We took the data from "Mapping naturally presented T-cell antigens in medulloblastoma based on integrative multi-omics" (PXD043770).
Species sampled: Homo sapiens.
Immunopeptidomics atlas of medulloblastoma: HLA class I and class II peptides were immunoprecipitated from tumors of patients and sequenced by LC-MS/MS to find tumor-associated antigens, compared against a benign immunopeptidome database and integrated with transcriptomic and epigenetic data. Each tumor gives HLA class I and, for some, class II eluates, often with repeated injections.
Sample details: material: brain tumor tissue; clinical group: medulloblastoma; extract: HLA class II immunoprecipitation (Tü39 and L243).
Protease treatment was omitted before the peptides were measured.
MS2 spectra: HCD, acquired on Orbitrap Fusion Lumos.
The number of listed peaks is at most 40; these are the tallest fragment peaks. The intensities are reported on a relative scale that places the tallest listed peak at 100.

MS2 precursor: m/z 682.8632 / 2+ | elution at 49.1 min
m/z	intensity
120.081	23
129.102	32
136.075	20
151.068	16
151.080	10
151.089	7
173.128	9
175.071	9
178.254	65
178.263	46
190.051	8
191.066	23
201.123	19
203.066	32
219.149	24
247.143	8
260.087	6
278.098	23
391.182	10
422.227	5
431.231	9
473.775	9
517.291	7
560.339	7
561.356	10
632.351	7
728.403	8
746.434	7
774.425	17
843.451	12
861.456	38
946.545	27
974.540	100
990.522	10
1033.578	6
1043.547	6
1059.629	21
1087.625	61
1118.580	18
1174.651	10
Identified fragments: y2 +DG 191.07, y3 +S 278.10, y4 +L 391.18, y10 990.52, y11 +Q 1118.58, b2 +FV 247.14, b5 +QTR 632.35, b7 +AA 774.43, b8 +S 861.46, b8++ 431.23, b9 +I 974.54, b10 +L 1087.63, b11 +S 1174.65, y3-H2O 260.09, b8-H2O 843.45, b8-H2O++ 422.23, a2 219.15, a7 746.43, a9 946.55, a10 1059.63, internal SI-CO 173.13, internal SD-CO 175.07, internal SI 201.12, internal SD 203.07, immonium F 120.08
Top candidate: FVQTRAASILSDG (very strong, 99%)
Modified residues: none | Calculated mass: 1363.7096 Da | Mass error: +1.7 ppm | Bonds covered: 8 of 12 | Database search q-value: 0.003 | Protein's organism: Homo sapiens | Order not shown by the fragments: F1-V2, T4-R5, D12-G13